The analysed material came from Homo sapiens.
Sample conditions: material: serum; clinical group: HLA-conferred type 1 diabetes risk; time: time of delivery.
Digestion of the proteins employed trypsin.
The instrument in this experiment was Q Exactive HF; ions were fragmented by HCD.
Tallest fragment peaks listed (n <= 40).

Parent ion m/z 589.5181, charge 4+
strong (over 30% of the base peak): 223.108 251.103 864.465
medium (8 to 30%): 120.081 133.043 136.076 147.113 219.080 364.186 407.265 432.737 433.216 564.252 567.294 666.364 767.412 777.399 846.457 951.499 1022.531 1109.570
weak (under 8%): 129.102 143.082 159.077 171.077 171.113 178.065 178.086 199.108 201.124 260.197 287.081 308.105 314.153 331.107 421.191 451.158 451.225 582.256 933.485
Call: SYLSMVGSC(cam)C(cam)TSASPTVC(cam)FLK
ID confidence: 99%
Other candidates: none
Formula: C99H159N25O33S4
Calculated mass: 2354.0415 Da
Share of listed intensity explained: 86%
Bonds covered: 13 of 20
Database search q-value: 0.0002
Species: Homo sapiens
Observed mass: 2354.043 Da
Ions assigned: 120.081 imm. F, 129.102 y1-18, 133.043 imm. C(cam), 136.076 imm. Y, 147.113 y1, 159.077 int. SA, 171.113 int. PT-28, 199.108 int. PT, 201.124 int. LS, 219.080 int. SM, 223.108 a2, 251.103 b2, 260.197 y2, 308.105 int. C(cam)F, 364.186 b3, 407.265 y3, 421.191 int. C(cam)FL, 432.737 y7^2+, 564.252 b5-18, 567.294 y4, 582.256 b5, 666.364 y5, 767.412 y6, 846.457 y7-18, 864.465 y7, 933.485 y8-18, 951.499 y8, 1022.531 y9, 1109.570 y10